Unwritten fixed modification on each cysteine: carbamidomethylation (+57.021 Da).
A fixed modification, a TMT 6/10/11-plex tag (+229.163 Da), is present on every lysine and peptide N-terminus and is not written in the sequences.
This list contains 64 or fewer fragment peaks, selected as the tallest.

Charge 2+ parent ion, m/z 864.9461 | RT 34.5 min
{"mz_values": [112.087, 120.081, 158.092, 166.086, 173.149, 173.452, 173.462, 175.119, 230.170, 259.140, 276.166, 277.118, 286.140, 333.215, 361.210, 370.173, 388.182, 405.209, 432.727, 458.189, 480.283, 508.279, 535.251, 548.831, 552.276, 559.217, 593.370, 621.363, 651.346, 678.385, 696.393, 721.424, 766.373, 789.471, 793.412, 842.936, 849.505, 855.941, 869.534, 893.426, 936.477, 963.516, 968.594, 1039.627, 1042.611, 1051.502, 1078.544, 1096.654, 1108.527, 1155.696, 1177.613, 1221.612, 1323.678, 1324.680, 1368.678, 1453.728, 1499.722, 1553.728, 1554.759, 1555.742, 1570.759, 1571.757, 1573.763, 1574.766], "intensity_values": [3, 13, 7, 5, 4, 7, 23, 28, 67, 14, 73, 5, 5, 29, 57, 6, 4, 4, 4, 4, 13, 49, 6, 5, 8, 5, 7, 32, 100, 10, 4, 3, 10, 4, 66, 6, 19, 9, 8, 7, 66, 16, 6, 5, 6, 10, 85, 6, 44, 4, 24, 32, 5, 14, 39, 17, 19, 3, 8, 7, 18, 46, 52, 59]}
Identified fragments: 112.09 -> immonium R-NH3 | 120.08 -> immonium F | 158.09 -> y_1-NH3 | 175.12 -> y_1 | 230.17 -> intact tag | 259.14 -> y_2-NH3 | 276.17 -> y_2 | 277.12 -> int. FE | 286.14 -> int. LGD | 333.22 -> a_1 | 361.21 -> b_1 | 388.18 -> y_3-NH3 | 405.21 -> y_3 | 480.28 -> a_2 | 508.28 -> b_2 | 535.25 -> y_4-NH3 | 552.28 -> y_4 | 593.37 -> a_3 | 621.36 -> b_3 | 651.35 -> y_5 | 678.39 -> b_4 | 766.37 -> y_6 | 793.41 -> b_5 | 855.94 -> precursor-H2O++ | 936.48 -> y_8 | 963.52 -> b_7 | 1051.50 -> y_9 | 1078.54 -> b_8 | 1108.53 -> y_10 | 1177.61 -> b_9 | 1221.61 -> y_11 | 1324.68 -> b_10 | 1368.68 -> y_12 | 1453.73 -> b_11 | 1554.76 -> b_12
Proposed sequence: MFLGDAVDVFETR, 0.99
Formula: C75[13C]4H122N17[15N]O23S
Precursor error: +1.2 ppm
Matched intensity: 74%
Bond coverage: 11 of 12
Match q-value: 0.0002
Source protein: Nucleoporin p58/p45 (NUP58, Q9BVL2)
Species: Homo sapiens
Observed mass: 1727.878 Da
Order taken from the database: A6-V7

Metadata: The analysed material came from Homo sapiens. Sample details: material: sperm from semen; clinical group: normal. Digested with trypsin. Spectra were recorded on Orbitrap Fusion using HCD fragmentation.